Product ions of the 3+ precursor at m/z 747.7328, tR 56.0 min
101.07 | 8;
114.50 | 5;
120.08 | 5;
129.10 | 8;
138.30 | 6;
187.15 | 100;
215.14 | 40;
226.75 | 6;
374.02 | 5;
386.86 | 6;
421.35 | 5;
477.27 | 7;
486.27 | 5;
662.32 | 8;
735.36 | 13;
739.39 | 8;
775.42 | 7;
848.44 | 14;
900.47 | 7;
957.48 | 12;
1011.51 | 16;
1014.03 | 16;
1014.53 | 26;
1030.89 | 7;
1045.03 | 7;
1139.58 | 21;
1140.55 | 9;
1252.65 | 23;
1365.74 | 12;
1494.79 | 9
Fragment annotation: 101.07: Q immonium | 120.08: F immonium | 129.10: y1-H2O+ | 187.15: a2+ | 215.14: b2+ | 477.27: y4+ | 735.36: y6+ | 848.44: y7+ | 957.48: y16++ | 1011.51: y8+ | 1014.03: y17++ | 1014.53: y17++ isotope | 1139.58: y9+ | 1252.65: y10+ | 1365.74: y11+
Peptide: TLLDTGFQLLQYLEEDSKK [0.99]
Matched intensity: 76%
Backbone bonds with an ion: 9 of 18
Neutral mass: 2240.177 Da
Residues the ladder does not order: T1-L2, D4-Q8, D16-K19

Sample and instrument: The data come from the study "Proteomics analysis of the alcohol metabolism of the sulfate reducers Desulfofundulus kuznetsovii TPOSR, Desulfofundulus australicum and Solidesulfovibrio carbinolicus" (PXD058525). Recorded for this sample: material: cells; genotype: wild type; treatment: electron donor: methanol; dose: 20 mM; medium: sulfate basal medium with cobalt and vitamin B12; time: mid-exponential phase. The proteins were cleaved with trypsin. Spectra were acquired by HCD fragmentation; the instrument was Orbitrap Exploris 480.